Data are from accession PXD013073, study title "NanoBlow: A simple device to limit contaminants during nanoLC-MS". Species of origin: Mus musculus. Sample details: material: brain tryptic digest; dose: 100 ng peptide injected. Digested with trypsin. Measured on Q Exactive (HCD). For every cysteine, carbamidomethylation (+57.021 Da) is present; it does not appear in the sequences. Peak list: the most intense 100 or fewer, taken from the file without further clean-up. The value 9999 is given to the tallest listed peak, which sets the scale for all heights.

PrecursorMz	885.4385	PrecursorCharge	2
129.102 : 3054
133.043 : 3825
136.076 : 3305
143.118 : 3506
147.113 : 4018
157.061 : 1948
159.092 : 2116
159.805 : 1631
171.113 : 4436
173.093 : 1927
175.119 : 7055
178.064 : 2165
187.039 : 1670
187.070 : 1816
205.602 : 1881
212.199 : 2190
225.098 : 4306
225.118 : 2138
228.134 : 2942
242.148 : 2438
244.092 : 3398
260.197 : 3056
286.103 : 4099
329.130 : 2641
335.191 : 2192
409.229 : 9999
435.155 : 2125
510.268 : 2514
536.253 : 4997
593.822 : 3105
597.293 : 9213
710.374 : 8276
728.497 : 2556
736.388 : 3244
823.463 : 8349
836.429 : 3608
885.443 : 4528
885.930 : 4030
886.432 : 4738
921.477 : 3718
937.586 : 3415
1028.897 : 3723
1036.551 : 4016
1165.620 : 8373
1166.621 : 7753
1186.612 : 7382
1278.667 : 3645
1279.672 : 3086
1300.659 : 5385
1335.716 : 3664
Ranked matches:
1) SSEMGIENVILGMPHR (90%)
Modifications: none | Molecular formula: C74H124N22O24S2 | Calculated mass: 1768.8600 Da | Backbone bonds with an ion: 7 of 15 | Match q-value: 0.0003 | Protein: 2-oxoglutarate dehydrogenase-like, mitochondrial (Ogdhl, E9Q7L0) | Residues: 303-318 | Species: Mus musculus | Residues whose order the peaks leave open: S1-M4, G5-I6, E7-V9, G12-M13, P14-H15
Fragment ions: 175.12 y1, 409.23 y3, 597.29 y5, 710.37 y6, 823.46 y7, 1165.62 y10, 1335.72 y12, 435.16 b4, 510.27 y9-17(2+), 157.06 b2-18, 286.10 b3-18, 885.44 precursor(2+), 1166.62 y10 13C